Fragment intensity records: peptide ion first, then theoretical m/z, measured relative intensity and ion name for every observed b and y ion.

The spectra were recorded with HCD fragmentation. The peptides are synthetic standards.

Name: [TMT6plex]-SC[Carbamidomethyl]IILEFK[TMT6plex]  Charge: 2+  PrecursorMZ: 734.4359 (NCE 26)
	317.2022 , 370 = b1
	376.2757 , 400 = y1
	477.2329 , 220 = b2
	523.3442 , 1000 = y2
	590.3170 , 550 = b3
	652.3867 , 620 = y3
	703.4010 , 840 = b4
	765.4708 , 680 = y4
	816.4851 , 450 = b5
	878.5549 , 630 = y5
	945.5276 , 810 = b6
	991.6389 , 270 = y6
	1092.5961 , 220 = b7
	1151.6696 , 260 = y7

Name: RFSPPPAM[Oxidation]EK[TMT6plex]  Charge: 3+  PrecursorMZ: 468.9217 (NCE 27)
	244.6344 , 550 = b4^2
	293.1608 , 1000 = b5^2
	304.1768 , 70 = b2
	326.6805 , 410 = y3^2
	341.6872 , 330 = b6^2
	376.2757 , 500 = y1
	377.2057 , 320 = b7^2
	391.2088 , 510 = b3
	410.7254 , 50 = y5^2
	450.7234 , 150 = b8^2
	459.2518 , 170 = y6^2
	488.2616 , 320 = b4
	505.3183 , 1000 = y2
	507.7782 , 100 = y7^2
	585.3143 , 60 = b5
	652.3537 , 630 = y3
	723.3909 , 350 = y4
	753.4042 , 800 = b7
	820.4436 , 350 = y5
	900.4396 , 20 = b8
	917.4964 , 10 = y6

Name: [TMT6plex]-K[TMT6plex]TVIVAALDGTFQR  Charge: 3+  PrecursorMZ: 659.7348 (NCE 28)
	175.1190 , 160 = y1
	294.2177 , 100 = b1^2
	303.1775 , 30 = y2
	344.7415 , 140 = b2^2
	394.2757 , 820 = b3^2
	418.7167 , 10 = y7^2
	450.2459 , 30 = y3
	450.8178 , 950 = b4^2
	500.3520 , 1000 = b5^2
	535.8705 , 880 = b6^2
	551.2936 , 50 = y4
	571.3891 , 870 = b7^2
	587.4281 , 20 = b1
	608.3151 , 870 = y5
	627.9311 , 300 = b8^2
	685.4446 , 970 = b9^2
	688.4758 , 20 = b2
	713.9553 , 70 = b10^2
	723.3420 , 290 = y6
	764.4792 , 60 = b11^2
	787.5442 , 30 = b3
	836.4261 , 170 = y7
	900.6282 , 30 = b4
	902.0427 , 20 = b13^2
	907.4632 , 180 = y8
	978.5003 , 210 = y9
	999.6967 , 20 = b5
	1070.7338 , 20 = b6
	1077.5687 , 120 = y10
	1190.6528 , 110 = y11
	1289.7212 , 10 = y12

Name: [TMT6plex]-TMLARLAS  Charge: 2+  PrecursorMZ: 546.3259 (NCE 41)
	106.0499 , 55 = y1
	177.0870 , 121 = y2
	290.1711 , 33 = y3
	331.2179 , 231 = b1
	401.7440 , 527 = b5^2
	446.2722 , 55 = y4
	458.2860 , 132 = b6^2
	462.2584 , 571 = b2
	493.8046 , 132 = b7^2
	517.3093 , 110 = y5
	575.3424 , 1000 = b3
	630.3933 , 132 = y6
	646.3796 , 494 = b4
	761.4338 , 319 = y7
	802.4807 , 66 = b5

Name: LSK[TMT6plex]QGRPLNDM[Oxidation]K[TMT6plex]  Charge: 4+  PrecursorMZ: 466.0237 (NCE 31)
	201.1234 , 190 = b2
	262.1592 , 50 = y2^2
	319.6727 , 140 = y3^2
	376.2757 , 810 = y1
	446.9279 , 40 = b10^3
	450.2849 , 470 = b6^2
	498.8112 , 50 = b7^2
	523.3112 , 150 = y2
	554.3238 , 550 = y10^3
	555.3533 , 170 = b8^2
	558.3813 , 130 = b3
	583.3345 , 1000 = y11^3
	588.3239 , 450 = y8^2
	612.3747 , 460 = b9^2
	638.3381 , 60 = y3
	652.3531 , 320 = y9^2
	669.8882 , 640 = b10^2

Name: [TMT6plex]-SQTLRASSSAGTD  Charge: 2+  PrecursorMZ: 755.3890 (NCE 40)
	134.0448 , 188 = y1
	235.0925 , 552 = y2
	317.2022 , 562 = b1
	445.2608 , 490 = b2
	487.2850 , 167 = b7^2
	530.8011 , 281 = b8^2
	546.3085 , 1000 = b3
	574.3171 , 469 = b9^2
	609.8356 , 219 = b10^2
	638.3464 , 604 = b11^2
	659.3926 , 719 = b4
	688.8702 , 396 = b12^2
	851.3854 , 250 = y9
	964.4694 , 229 = y10
	1065.5171 , 271 = y11
	1193.5757 , 302 = y12

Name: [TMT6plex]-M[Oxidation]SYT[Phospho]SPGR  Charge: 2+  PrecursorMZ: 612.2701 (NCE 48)
	175.1190 , 1000 = y1
	232.1404 , 100 = y2
	329.1932 , 730 = y3
	377.2056 , 100 = b1
	416.2252 , 440 = y4
	464.2376 , 130 = b2
	627.3010 , 40 = b3

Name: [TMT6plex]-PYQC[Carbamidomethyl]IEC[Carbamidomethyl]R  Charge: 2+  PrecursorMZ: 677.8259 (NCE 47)
	175.1190 , 670 = y1
	327.2230 , 40 = b1
	335.1496 , 1000 = y2
	464.1922 , 90 = y3
	490.2863 , 520 = b2
	577.2762 , 90 = y4
	618.3448 , 520 = b3
	737.3069 , 80 = y5
	778.3755 , 260 = b4
	865.3655 , 30 = y6
	891.4596 , 30 = b5
	1020.5022 , 20 = b6
	1028.4288 , 40 = y7

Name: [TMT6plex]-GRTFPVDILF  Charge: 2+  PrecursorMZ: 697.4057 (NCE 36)
	166.0863 , 20 = y1
	279.1703 , 30 = y2
	394.7345 , 10 = b5^2
	444.2687 , 20 = b6^2
	501.7821 , 1000 = b7^2
	544.3405 , 20 = b3
	558.3242 , 120 = b8^2
	614.8662 , 70 = b9^2
	691.4089 , 10 = b4
	1002.5570 , 180 = b7
	1115.6411 , 30 = b8

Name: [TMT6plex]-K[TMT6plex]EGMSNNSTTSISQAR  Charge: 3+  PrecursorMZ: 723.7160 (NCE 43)
	175.1190 , 1000 = y1
	246.1561 , 140 = y2
	294.2177 , 70 = b1^2
	358.7390 , 320 = b2^2
	374.2146 , 90 = y3
	387.2497 , 380 = b3^2
	452.7700 , 290 = b4^2
	461.2467 , 370 = y4
	496.2860 , 300 = b5^2
	553.3074 , 540 = b6^2
	574.3307 , 180 = y5
	587.4281 , 70 = b1
	610.3289 , 540 = b7^2
	653.8449 , 230 = b8^2
	661.3628 , 360 = y6
	704.3688 , 150 = b9^2
	716.4707 , 90 = b2
	754.8926 , 90 = b10^2
	762.4105 , 360 = y7
	863.4581 , 330 = y8
	904.5327 , 110 = b4
	950.4902 , 310 = y9
	998.0145 , 110 = b15^2
	1064.5331 , 160 = y10
	1178.5760 , 160 = y11

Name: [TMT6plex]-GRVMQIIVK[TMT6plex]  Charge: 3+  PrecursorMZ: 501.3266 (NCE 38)
	222.1500 , 170 = b2^2
	337.2045 , 130 = b4^2
	376.2757 , 820 = y1
	401.2338 , 400 = b5^2
	457.7758 , 420 = b6^2
	475.3441 , 1000 = y2
	514.3178 , 460 = b7^2
	563.8521 , 170 = b8^2
	588.4282 , 680 = y3
	701.5123 , 190 = y4
	801.4603 , 120 = b5
	829.5709 , 40 = y5
	914.5443 , 100 = b6
	1027.6284 , 120 = b7
	1126.6968 , 70 = b8